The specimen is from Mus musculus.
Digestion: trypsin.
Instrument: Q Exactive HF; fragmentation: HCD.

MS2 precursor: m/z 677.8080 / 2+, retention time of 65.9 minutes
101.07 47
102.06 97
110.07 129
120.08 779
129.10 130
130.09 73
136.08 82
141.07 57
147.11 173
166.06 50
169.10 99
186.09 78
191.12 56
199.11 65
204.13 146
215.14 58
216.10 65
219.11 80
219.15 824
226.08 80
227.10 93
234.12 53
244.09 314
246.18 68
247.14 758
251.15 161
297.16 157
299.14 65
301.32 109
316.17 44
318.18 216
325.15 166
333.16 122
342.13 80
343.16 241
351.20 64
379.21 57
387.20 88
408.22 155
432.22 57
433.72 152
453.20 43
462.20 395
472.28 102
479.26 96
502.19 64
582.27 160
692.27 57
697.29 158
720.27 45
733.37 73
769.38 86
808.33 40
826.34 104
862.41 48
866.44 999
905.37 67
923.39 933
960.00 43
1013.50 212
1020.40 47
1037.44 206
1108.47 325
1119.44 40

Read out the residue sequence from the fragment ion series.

Precursor at m/z 677.8080 and 2+, hence neutral mass 1353.601 Da.

With water plus a proton (19.018) as the starting point, the y ladder from the C-terminus reads:
y1 147.11: +128.09 = K
y2 204.13: +57.02 = G
y3 351.20: +147.07 = F
y4 408.22: +57.02 = G
y5 479.26: +71.04 = A
y6 582.27: +103.01 = C
y7 697.29: +115.02 = D
y8 826.34: +129.05 = E
y9 923.39: +97.05 = P
y10 1037.44: +114.05 = N
y11 1108.47: +71.03 = A
Remaining mass between the last y ion and MH+: 246.14 = a gap, perhaps F + V

Here is the b series, read from the N-terminus and starting from a proton (1.007):
b2 247.14: +246.13 = a gap, perhaps F + V
b3 318.18: +71.04 = A
b4 432.22: +114.04 = N

The steps fix [gap 246.13]ANPEDCAGFGK, where a mass stands for residues that they leave open.

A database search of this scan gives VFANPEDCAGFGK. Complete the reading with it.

VF weighs 246.137, for the gap of 246.13.
Total: 1353.602 Da calculated, 1353.601 Da from the precursor.

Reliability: confident
Fragment ions:
102.06 Imm-E
120.08 Imm-F
129.10 y1-H2O+
130.09 y1-NH3+
147.11 y1+
186.09 int AN
191.12 int FA-CO
199.11 int PE-CO
204.13 y2+
219.11 int FA
219.15 a2+
227.10 int PE
247.14 b2+
318.18 b3+
333.16 int FAN
342.13 int PED
351.20 y3+
408.22 y4+
432.22 b4+
453.20 y9-H2O++
462.20 y9++
479.26 y5+
582.27 y6+
697.29 y7+
808.33 y8-H2O+
826.34 y8+
923.39 y9+
1020.40 y10-NH3+
1037.44 y10+
1108.47 y11+